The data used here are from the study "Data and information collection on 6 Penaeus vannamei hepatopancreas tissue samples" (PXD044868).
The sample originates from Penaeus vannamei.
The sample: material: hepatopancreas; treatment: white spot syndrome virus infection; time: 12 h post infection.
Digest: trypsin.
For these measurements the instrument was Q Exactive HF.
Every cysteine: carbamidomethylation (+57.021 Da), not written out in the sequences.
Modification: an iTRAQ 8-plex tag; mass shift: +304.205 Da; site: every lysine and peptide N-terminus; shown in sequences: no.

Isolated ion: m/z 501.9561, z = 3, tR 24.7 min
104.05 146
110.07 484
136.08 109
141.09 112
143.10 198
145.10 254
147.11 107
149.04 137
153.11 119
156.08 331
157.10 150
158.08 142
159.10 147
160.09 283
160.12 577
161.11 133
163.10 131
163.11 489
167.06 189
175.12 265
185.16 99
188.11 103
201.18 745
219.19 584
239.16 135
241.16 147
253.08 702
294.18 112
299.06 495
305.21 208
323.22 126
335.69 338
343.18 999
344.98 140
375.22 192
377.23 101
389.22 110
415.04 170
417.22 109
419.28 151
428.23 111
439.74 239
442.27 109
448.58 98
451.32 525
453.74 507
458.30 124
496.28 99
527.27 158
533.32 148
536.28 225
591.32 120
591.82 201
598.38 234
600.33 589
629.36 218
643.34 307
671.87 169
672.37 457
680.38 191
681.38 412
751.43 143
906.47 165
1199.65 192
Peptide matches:
- RGQMEFK 90%
Molecular formula: C52[13C]14H110N18[15N]2O17S; Precursor error: -1.6 ppm; Bond coverage: 3 of 6; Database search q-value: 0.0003; Observed mass: 1502.846 Da
Annotation: 104.05: immonium M, 389.22: b4++, 451.32: y1, 453.74: b5++, 496.28: p-NH3+++, 527.27: b6++, 598.38: y2, 629.36: b3-NH3, 906.47: b5